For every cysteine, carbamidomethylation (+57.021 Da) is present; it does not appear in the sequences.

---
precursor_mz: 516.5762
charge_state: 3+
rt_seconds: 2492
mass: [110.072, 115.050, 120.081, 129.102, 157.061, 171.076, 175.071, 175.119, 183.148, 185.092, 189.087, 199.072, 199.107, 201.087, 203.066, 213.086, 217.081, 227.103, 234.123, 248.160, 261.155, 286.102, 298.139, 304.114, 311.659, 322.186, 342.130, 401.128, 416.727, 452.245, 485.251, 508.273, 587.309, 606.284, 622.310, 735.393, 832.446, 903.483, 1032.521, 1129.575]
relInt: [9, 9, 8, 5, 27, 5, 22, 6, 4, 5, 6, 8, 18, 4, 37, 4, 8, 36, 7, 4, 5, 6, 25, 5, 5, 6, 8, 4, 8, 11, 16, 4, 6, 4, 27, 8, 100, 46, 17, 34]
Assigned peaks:
ion	m/z
y1 +R	175.119
y2 +F	322.186
y3 +Y	485.251
y4 +H	622.310
y4^2+	311.659
y5 +I	735.393
y6 +P	832.446
y6^2+	416.727
y7 +A	903.483
y7^2+	452.245
y8 +E	1032.521
y9 +P	1129.575
b2 +SD	203.066
b3 +T	304.114
b3-H2O	286.102
b4-H2O	401.128
a2	175.071
internal DP-CO	185.092
internal DT-CO	189.087
internal DT-H2O	199.072
internal PE-CO	199.107
internal EA	201.087
internal DP	213.086
internal DT	217.081
internal PE	227.103
internal PEA	298.139
internal DPE	342.130
internal PEAPI	508.273
H immonium	110.072
F immonium	120.081
Best match: SDTDPEAPIHYFR - 99%
Molecular formula: C69H98N18O23
Precursor mass error: +1.0 ppm
Matched intensity: 87%
Backbone bonds with an ion: 11 of 12
Protein: Carboxylesterase type B domain-containing protein (SMACR_05619, A0A8S8ZQJ7)
Taxon: Sordaria macrospora
Measured neutral mass: 1546.707 Da
Order taken from the database: S1-D2

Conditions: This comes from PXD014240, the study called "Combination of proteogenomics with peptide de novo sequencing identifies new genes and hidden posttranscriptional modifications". Sample organism: Sordaria macrospora. The sample was digested using trypsin.